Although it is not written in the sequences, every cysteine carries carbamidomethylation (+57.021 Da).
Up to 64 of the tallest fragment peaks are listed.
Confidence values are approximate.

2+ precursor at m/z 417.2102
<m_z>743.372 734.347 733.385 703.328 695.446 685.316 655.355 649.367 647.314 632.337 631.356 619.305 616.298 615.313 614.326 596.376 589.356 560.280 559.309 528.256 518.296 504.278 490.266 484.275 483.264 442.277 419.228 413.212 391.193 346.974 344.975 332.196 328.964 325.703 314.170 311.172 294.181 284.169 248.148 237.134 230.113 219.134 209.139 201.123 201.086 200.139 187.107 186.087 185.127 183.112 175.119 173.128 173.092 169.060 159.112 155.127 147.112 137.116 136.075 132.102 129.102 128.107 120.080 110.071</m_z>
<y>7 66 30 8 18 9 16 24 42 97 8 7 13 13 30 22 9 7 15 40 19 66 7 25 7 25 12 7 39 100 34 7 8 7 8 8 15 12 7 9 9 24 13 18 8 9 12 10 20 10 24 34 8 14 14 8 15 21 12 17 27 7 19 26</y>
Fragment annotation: F immonium (120.080), y1-H2O (137.116), y1 (155.127), a2 (159.112), b2 (187.107), y2 (284.169), y3 (413.212), y4 (560.280), y5 (647.314), y6 (734.347)
Best match: VSSFEEK(+8.01) [fairly high, 90%]
Mods: a heavy SILAC label on K7
Elemental formula: C30[13C]6H56N6[15N]2O14
Calculated monoisotopic mass: 832.4058 Da
Error: +0.1 ppm
Share of listed intensity explained: 16%
Cleavages seen: 6 of 6
Protein match: Malate dehydrogenase, mitochondrial (MDH2, P40926)
Neutral mass: 832.406 Da

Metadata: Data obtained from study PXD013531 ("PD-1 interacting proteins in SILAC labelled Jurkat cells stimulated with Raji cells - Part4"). organism=Homo sapiens. Conditions of this sample: strain: Jurkat T cells with heavy-labelled Raji B cells; material: PD-1-OST affinity-purified complexes from cell lysate; extract: Strep-Tactin affinity purification. The protein sample was treated with trypsin for digestion. What were the spectra measured on? Orbitrap Fusion Lumos. Peaks come from MaxQuant's processed lists, in which most multiply charged fragments are given as 1+.